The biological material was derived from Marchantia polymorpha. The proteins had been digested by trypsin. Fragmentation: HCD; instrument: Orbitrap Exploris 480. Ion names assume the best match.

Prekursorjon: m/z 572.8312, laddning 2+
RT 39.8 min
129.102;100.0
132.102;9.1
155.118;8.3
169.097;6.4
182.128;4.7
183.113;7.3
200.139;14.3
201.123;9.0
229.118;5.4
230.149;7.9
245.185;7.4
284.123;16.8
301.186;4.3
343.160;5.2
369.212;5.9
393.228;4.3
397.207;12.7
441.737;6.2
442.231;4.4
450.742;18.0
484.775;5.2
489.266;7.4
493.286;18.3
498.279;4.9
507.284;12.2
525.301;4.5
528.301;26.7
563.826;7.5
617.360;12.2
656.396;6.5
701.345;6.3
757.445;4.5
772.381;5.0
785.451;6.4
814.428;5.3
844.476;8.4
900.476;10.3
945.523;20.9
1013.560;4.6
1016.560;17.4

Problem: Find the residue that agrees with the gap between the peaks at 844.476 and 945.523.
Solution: The observed gap, 101.047, agrees with the residue mass of threonine (T), 101.048.

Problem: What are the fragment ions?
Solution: 132.102 is y1, 245.185 is y2, 528.301 is y5, 656.396 is y6, 757.445 is y7, 844.476 is y8, 945.523 is y9, 1016.560 is y10, 200.139 is b2, 301.186 is b3, 489.266 is b5, 617.360 is b6, 785.451 is b8, 393.228 is b8^2+, 900.476 is b9, 450.742 is b9^2+, 1013.560 is b10, 507.284 is b10^2+, 182.128 is b2-H2O, 183.113 is b2-NH3, 441.737 is b9-H2O^2+, 442.231 is b9-NH3^2+, 498.279 is b10-H2O^2+, 563.826 is precursor-H2O^2+, 169.097 is PA internal, 201.123 is DL-CO internal, 229.118 is DL internal, 230.149 is TK internal, 284.123 is PAD internal, 397.207 is PADL internal

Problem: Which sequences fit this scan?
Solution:
  KATSTKPADLL	0.99

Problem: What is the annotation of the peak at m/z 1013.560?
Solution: The signal at m/z 1013.560 corresponds to b10, namely the first 10 residues (KATSTKPADL), charge 1+.

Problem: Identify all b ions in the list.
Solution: b2, b3, b5, b6, b8, b9 and b10.